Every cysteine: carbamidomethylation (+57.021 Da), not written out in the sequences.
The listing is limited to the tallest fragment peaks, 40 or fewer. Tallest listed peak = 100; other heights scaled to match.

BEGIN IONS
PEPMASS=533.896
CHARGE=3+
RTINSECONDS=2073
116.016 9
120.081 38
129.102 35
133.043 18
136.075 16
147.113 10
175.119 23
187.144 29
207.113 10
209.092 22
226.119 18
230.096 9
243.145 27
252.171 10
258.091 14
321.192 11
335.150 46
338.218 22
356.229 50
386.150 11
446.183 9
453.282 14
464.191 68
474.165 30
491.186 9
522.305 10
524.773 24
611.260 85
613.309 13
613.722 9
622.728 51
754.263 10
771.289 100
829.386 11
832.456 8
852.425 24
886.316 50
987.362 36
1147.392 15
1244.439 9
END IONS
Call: NKLPCTDCFECR
Probability correct: 99%
Other contenders: n/a
Chemical formula: C64H102N20O22S3; Calculated monoisotopic mass: 1598.6640 Da; Share of listed intensity explained: 78%; Bond coverage: 10 of 11; Protein: Uncharacterized protein (KIW84_025146, A0A9D4YID1); Position in protein: 280-291; Neutral mass: 1598.666 Da
Matched peaks: immonium F at 120.08; immonium C(cam) at 133.04; y(1) at 175.12; b(2)-NH3 at 226.12; internal-PC-CO at 230.10; b(2) at 243.15; internal-PC at 258.09; y(2) at 335.15; b(3)-H2O at 338.22; b(3) at 356.23; y(5)++ at 386.15; y(3)-H2O at 446.18; b(4) at 453.28; y(3) at 464.19; internal-PCTD at 474.17; y(4) at 611.26; b(5) at 613.31; y(9)-H2O++ at 613.72; y(9)++ at 622.73; y(5)-NH3 at 754.26; y(5) at 771.29; b(7) at 829.39; y(6) at 886.32; y(7) at 987.36; y(8) at 1147.39; y(9) at 1244.44

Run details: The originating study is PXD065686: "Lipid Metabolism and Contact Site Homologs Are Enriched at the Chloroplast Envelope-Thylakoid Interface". Taxon: Lathyrus oleraceus. Digestion: trypsin. Spectra were acquired on Orbitrap Eclipse.